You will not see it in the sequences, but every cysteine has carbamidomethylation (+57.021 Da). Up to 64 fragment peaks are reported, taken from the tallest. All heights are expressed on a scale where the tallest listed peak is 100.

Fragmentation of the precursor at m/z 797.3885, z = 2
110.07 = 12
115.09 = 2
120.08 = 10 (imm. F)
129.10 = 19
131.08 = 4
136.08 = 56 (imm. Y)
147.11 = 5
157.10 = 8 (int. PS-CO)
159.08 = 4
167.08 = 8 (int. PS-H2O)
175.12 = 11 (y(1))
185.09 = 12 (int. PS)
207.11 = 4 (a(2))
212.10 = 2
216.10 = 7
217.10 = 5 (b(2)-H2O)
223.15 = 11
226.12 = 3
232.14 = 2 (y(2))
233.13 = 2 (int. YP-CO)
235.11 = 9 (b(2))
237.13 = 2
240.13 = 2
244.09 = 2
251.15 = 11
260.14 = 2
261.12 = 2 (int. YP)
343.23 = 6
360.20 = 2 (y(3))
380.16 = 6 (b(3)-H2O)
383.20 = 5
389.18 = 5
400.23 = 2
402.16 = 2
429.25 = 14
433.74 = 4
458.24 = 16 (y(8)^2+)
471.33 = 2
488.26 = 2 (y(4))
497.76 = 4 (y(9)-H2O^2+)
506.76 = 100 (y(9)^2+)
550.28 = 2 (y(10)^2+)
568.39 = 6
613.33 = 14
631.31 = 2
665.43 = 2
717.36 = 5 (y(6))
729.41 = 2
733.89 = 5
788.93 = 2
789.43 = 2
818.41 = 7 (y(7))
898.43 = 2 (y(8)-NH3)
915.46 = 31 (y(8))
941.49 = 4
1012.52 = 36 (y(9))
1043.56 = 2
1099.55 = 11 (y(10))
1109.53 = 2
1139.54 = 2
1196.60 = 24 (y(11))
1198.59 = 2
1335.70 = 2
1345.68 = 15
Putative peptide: FSYPSPPTTQQQGR
ID confidence: high, 99%
Modified residues: none
Elemental formula: C70H104N20O23
Error: +2.6 ppm
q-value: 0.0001
Protein: Altered inheritance of mitochondria protein 24, mitochondrial (NCU04645, Q1K6G9)
Organism: Neurospora crassa
Observed mass: 1592.762 Da
Residues whose order the peaks leave open: F1-S2, T9-Q10

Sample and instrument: organism=Neurospora crassa. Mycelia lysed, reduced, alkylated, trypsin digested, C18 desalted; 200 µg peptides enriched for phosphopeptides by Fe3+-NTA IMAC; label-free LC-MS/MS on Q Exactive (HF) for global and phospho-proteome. Recorded for this sample: strain: FGSC 2489; genotype: wild type; medium: Vogel's salts, pre-grown on 2% sucrose; treatment: glucomannodextrins; dose: 2 mM; time: 2 minute. The peptides come from proteins digested with trypsin.